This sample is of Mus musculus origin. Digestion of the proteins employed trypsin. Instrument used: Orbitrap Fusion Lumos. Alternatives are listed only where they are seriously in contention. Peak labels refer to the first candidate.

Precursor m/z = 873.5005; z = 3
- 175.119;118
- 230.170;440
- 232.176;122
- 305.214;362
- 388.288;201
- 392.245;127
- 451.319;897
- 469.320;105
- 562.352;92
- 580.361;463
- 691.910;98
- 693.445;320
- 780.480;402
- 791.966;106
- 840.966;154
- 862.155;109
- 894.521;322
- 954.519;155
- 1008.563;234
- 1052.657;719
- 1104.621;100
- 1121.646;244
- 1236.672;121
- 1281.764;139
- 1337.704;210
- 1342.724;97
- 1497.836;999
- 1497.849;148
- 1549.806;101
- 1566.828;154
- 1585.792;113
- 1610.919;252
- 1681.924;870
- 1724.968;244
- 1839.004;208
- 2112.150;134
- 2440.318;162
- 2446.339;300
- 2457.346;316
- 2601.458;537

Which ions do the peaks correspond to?
y1 +K[+304.2071] (451.319), y2 +E (580.361), y3 +L (693.445), y4 +S (780.480), y5 +N (894.521), y6 +N (1008.563), y7 +L (1121.646), y8 +D (1236.672), y11 +QTT (1566.828), b1 +[+304.2071]-S (392.245), b3²⁺ +LK[+304.2071] (469.320), b4 +D (1052.657), b6 +QT (1281.764), b7²⁺ +T (691.910), b8 +D (1497.836), b9 +L (1610.919), b10 +N (1724.968), b11 +N (1839.004), y2-H2O (562.352), y7-NH3 (1104.621), y11-NH3 (1549.806), b12-H2O²⁺ (954.519), cleaved tag (305.214)

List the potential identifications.
[+304.2071]-SLK[+304.2071]DQTTDLNNSLEK[+304.2071] (99%)

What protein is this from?
Golgb1 protein (Golgb1, B2RWW2), residues 2304 to 2318.

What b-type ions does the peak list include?
b1, b3, b4, b6, b7, b8, b9, b10 and b11.

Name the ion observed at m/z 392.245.
That peak, m/z 392.245, is b1: the first residue (S), charge 1+.

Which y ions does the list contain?
y1, y2, y3, y4, y5, y6, y7, y8 and y11.